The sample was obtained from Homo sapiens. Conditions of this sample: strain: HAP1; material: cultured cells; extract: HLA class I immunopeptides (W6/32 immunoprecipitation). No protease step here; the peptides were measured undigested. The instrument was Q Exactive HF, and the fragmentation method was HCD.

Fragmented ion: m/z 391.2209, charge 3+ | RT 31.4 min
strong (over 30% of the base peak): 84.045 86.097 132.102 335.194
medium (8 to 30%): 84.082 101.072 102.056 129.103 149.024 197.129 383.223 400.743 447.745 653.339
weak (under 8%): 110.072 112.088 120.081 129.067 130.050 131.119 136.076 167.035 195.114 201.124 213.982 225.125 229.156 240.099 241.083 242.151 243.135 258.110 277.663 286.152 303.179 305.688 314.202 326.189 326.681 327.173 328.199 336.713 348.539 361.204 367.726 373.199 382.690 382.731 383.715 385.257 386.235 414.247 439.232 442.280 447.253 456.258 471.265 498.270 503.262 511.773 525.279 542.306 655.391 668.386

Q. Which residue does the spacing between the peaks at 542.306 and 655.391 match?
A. The peaks are 113.085 apart, matching leucine or isoleucine (L/I) with residue mass 113.084.

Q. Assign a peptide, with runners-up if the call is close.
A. REKQLQQEL - firm, 99%

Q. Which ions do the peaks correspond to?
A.
y1	132.102
b2	286.152
b3	414.247
b4	542.306
b5	655.391
b5(2+)	328.199
b7(2+)	456.258
y2-H2O	243.135
b4-NH3	525.279
b6-H2O(2+)	383.223
b6-NH3(2+)	383.715
b7-H2O(2+)	447.253
b7-NH3(2+)	447.745
b8-H2O(2+)	511.773
internal QLQQ	498.270
immonium E-H2O	84.045
immonium K-NH3	84.082
immonium L/I	86.097
immonium Q	101.072
immonium E	102.056
immonium R-NH3	112.088